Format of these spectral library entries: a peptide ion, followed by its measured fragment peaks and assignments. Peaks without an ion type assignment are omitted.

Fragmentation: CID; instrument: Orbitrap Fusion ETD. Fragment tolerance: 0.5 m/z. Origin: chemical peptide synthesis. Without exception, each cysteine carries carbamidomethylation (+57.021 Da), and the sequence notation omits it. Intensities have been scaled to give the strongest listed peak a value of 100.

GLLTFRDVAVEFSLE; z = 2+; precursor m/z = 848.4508
348.24:9% = y(3)
477.27:10% = y(4)-H2O
495.20:13% = y(4)
624.29:62% = y(5)
625.35:15% = y(5) 13C
660.35:11% = a(6)
718.54:32% = b(13)(2+)
723.29:13% = y(6)
763.52:8% = y(13)(2+)
766.11:55% = b(14)-H2O(2+)
794.40:13% = y(7)
803.46:10% = b(7)
839.63:42% = precursor-H2O(2+)
902.57:19% = b(8)
903.52:9% = b(8) 13C
973.58:18% = b(9)
974.51:11% = b(9) 13C
1072.58:100% = b(10)
1073.60:63% = b(10) 13C
1201.61:29% = b(11)
1202.66:22% = b(11) 13C
1348.70:17% = b(12)
1349.73:14% = b(12) 13C
1435.78:10% = b(13)
Conf.: secure, 99%

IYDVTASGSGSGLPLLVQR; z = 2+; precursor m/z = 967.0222
402.22:8% = y(3)
515.26:9% = y(4)
663.38:7% = b(6)
671.44:7% = y(14)(2+)
722.27:8% = a(7)
725.43:100% = y(6)
726.45:14% = y(6) 13C
771.38:7% = y(16)(2+)
807.41:8% = b(8)
894.39:6% = b(9)
895.49:19% = y(8)
957.76:48% = precursor-H2O(2+)
982.58:7% = y(9)
1020.61:7% = b(11)-H2O
1039.63:20% = y(10)
1040.57:8% = y(10) 13C
1077.48:8% = b(12)-H2O
1126.66:9% = y(11)
1183.73:19% = y(12)
1184.55:7% = y(12) 13C
1190.59:32% = b(13)-H2O
1208.58:47% = b(13)
1209.61:11% = b(13) 13C
1270.74:20% = y(13)
1271.69:7% = y(13) 13C
1341.73:8% = y(14)
1418.75:7% = b(15)
1442.77:10% = y(15)
1531.84:10% = b(16)
1630.93:14% = b(17)
1758.90:7% = b(18)
Conf.: secure, 99%

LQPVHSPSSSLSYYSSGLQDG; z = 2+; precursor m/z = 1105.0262
576.37:9% = y(6)
662.39:6% = b(6)
663.32:21% = y(7)
826.36:30% = y(8)
827.44:4% = y(8) 13C
846.43:5% = b(8)
886.46:4% = y(17)(2+)
933.49:7% = b(9)
946.05:11% = b(18)(2+)
975.61:13% = y(19)-H2O(2+)
984.58:100% = y(19)(2+)
989.52:16% = y(9)
1010.05:25% = b(19)(2+)
1020.51:7% = b(10)
1058.50:9% = y(10)-H2O or b(20)-H2O(2+)
1067.60:51% = b(20)(2+)
1076.46:14% = y(10)
1115.60:10% = b(11)-H2O
1133.58:21% = b(11)
1134.60:4% = b(11) 13C
1189.50:5% = y(11)
1202.59:8% = b(12)-H2O
1220.67:16% = b(12)
1276.58:5% = y(12)
1365.74:13% = b(13)-H2O
1383.65:45% = b(13)
1384.76:11% = b(13) 13C
1546.77:61% = b(14)
1547.71:28% = y(15)
1548.69:5% = y(15) 13C
1615.73:8% = b(15)-H2O
1633.76:17% = b(15)
1634.76:12% = y(16)
1702.78:5% = b(16)-H2O
1720.76:11% = b(16)
1771.74:6% = y(17)
1777.86:5% = b(17)
1890.80:15% = b(18)
1891.89:4% = b(18) 13C
Conf.: secure, 99%